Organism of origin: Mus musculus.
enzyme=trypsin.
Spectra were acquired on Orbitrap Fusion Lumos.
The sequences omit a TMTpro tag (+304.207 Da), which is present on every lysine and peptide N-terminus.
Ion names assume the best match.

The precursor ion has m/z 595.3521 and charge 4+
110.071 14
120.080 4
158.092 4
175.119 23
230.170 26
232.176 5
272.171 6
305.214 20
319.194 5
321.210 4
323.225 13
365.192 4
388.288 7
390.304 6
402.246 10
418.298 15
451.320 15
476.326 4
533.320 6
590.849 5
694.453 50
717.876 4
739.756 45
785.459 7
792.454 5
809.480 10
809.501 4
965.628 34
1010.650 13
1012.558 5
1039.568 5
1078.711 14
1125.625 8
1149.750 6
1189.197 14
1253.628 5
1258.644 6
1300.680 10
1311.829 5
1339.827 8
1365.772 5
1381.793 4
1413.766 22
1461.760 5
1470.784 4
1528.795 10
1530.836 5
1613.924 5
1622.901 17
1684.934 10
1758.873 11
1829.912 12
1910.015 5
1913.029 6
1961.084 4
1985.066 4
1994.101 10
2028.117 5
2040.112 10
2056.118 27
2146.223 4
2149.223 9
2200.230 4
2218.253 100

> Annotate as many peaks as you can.
y1 +R = 175.119, y3 +SK = 694.453, y4 +D = 809.480, y6 +TE = 1039.568, y8 +AW(+3.99) = 1300.680, y9 +I = 1413.766, y10 +D = 1528.795, y11 +K = 1961.084, b1 +I = 418.298, b3 +KD = 965.628, b4 +I = 1078.711, b5 +A = 1149.750, b6 +W(+3.99) = 1339.827, b8 2+ +TE = 785.459, b9 +D = 1684.934, y1-NH3 = 158.092, y4-NH3 = 792.454, a1 = 390.304, a6 = 1311.829, precursor-H2O 4+ = 590.849, cleaved tag = 305.214

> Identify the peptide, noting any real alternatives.
IKDIAW(+3.99)TEDSKR (0.90)